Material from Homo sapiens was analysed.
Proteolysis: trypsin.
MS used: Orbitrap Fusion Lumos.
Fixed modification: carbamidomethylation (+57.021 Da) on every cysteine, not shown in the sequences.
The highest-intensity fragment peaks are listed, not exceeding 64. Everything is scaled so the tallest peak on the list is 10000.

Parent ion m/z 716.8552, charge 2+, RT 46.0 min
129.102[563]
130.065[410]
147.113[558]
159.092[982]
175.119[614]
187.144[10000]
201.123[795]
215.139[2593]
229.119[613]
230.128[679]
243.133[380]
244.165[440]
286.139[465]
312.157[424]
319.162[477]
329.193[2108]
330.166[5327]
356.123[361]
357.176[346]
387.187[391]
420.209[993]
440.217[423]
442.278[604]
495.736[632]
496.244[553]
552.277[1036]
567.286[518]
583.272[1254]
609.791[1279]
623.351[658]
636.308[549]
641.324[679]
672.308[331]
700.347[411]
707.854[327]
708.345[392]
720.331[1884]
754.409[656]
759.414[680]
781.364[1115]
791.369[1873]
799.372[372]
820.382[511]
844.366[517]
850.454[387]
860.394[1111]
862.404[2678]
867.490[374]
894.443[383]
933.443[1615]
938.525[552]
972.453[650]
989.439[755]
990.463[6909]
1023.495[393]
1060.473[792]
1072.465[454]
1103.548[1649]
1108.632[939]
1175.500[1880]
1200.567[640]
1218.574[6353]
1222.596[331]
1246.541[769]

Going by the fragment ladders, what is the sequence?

The 2+ precursor ion, m/z 716.8552, has neutral mass 1431.696 Da.

y series | from C-terminus | start H2O + H+ (19.018):
y1 147.113: +128.095 = K
y3 319.162: +172.049 = a gap (could be D + G, in either order)
y4 420.209: +101.047 = T
y5 583.272: +163.063 = Y
y6 720.331: +137.059 = H
y7 791.369: +71.038 = A
y8 862.404: +71.035 = A
y9 933.443: +71.039 = A
y10 990.463: +57.020 = G
y11 1103.548: +113.085 = L/I
y12 1218.574: +115.026 = D
Taking the last y ion from MH+ leaves 214.13 = a gap (could be L/I + T, in either order)

Reading from the N-terminal end, the b series starts at a proton (1.007):
b2 215.139: +214.132 = a gap (could be L/I + T, in either order)
b3 330.166: +115.027 = D

Partial sequence: <214.132>DLGAAAHYT<172.049>K. Read L as L or I.

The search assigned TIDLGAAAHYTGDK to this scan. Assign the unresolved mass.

TI weighs 214.132, for the gap of 214.132.
GD weighs 172.048, for the gap of 172.049.
Total: 1431.699 Da calculated, 1431.696 Da from the precursor.

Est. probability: 0.99
Peak identities:
y1-H2O	129.102
y1	147.113
a2	187.144
internal ID-CO	201.123
b2	215.139
internal ID	229.119
internal DLG	286.139
b3-H2O	312.157
y3	319.162
b3	330.166
internal DLGA	357.176
y7-H2O(2+)	387.187
y4	420.209
y10(2+)	495.736
y11(2+)	552.277
y5	583.272
y12(2+)	609.791
prec-H2O(2+)	707.854
prec-NH3(2+)	708.345
y6	720.331
y7	791.369
y8	862.404
y9	933.443
y10-H2O	972.453
y10	990.463
y11	1103.548
y12-H2O	1200.567
y12	1218.574
Likely also present: STHGLAILGPENPK, 2+, precursor 717.39. Ions: y2 244.165, b6 567.286, y6 641.324, y7 754.409, y8 867.490, y9 938.525, y11 1108.632